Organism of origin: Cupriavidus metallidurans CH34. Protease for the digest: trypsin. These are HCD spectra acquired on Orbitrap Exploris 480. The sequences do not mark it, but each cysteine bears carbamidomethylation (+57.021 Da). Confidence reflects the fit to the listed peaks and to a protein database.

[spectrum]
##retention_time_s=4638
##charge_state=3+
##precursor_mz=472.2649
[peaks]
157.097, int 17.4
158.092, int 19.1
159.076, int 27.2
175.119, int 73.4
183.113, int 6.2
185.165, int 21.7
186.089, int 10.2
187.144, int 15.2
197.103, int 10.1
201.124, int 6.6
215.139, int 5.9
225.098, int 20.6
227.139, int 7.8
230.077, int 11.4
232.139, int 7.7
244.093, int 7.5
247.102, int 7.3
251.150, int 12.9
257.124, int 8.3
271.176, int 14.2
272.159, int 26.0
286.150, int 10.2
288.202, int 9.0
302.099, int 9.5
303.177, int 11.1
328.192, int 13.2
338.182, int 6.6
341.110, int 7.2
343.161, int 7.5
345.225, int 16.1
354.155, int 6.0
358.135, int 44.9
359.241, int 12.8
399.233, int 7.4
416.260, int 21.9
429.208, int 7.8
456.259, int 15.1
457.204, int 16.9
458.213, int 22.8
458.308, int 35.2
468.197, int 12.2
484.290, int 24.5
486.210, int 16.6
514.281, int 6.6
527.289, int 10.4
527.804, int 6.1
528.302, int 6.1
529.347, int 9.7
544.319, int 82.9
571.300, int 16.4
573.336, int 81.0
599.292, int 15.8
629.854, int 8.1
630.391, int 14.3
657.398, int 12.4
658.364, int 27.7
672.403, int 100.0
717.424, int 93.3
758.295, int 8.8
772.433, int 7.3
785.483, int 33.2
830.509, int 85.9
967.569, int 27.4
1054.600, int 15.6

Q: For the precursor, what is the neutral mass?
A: That works out to 1413.773 Da: (m/z − 1.00728) × 3.

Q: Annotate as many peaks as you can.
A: 175.119 [y1+], 303.177 [y2+], 416.260 [y3+], 529.347 [y4+], 630.391 [y5+], 717.424 [y6+], 830.509 [y7+], 967.569 [y8+], 484.290 [y8++], 1054.600 [y9+], 527.804 [y9++], 629.854 [y11++], 658.364 [y12++], 157.097 [b2+], 158.092 [y1-NH3+], 286.150 [y2-NH3+], 399.233 [y3-NH3+], 338.182 [int SHL], 528.302 [y9++ 13C]

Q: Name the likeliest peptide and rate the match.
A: VGGFSHLSTLIQR
Posterior probability: 99%
Probable co-eluting peptide: NDQVDADIANALR, charge 3, m/z 472.24; its peaks: 230.077 [b2+], 288.202 [y2+], 358.135 [b3+], 359.241 [y3+], 457.204 [b4+], 544.319 [y5+], 758.295 [b7+], 772.433 [y7+]